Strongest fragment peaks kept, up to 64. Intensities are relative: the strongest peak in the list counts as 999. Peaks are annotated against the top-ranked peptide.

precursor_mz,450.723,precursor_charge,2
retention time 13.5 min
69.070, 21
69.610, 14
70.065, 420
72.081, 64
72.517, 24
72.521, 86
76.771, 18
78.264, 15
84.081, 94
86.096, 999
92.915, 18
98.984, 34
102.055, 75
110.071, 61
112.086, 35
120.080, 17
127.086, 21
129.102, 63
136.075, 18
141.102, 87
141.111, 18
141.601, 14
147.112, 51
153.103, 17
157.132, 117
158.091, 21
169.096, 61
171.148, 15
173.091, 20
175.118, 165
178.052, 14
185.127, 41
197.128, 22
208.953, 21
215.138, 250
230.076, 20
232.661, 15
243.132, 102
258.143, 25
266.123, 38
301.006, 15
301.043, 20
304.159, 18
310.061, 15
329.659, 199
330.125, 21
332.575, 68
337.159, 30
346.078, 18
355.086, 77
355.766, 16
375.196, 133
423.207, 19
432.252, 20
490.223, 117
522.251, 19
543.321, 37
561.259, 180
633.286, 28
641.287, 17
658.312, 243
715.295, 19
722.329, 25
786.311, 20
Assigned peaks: y1 +R (175.118), y2 +E (304.159), y3 +A (375.196), y4 +D (490.223), y5 +A (561.259), y6 +P (658.312), y6^2 (329.659), b2 +IE (243.132), y1-17 (158.091), y6-17 (641.287), a2 (215.138), PA-28 internal (141.102), PA internal (169.096), imm(P) (70.065), imm(L/I) (86.096), imm(E) (102.055), imm(R-17) (112.086)
Proposed sequence: IEPADAER
Confidence: very strong, 99%
Not ruled out: none close
Mods: none; Formula: C37H61N11O15; Calculated mass: 899.4349 Da; Share of listed intensity explained: 68%; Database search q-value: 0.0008; Protein's organism: Nitrospira moscoviensis; Observed mass: 899.431 Da; Order taken from the database: I1-E2

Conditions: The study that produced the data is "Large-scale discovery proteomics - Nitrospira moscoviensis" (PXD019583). Origin (species): Nitrospira moscoviensis. The sample: run type: fraction series; strain: M-1; genome: NZ_CP011801.1; material: cells; medium: NOB mineral salts medium with nitrite; setting: membrane bioreactor, steady state; extract: soluble protein fraction, high pH reversed-phase fractionated; fraction: high pH fraction 1. Protease used: trypsin. Which instrument? Q Exactive.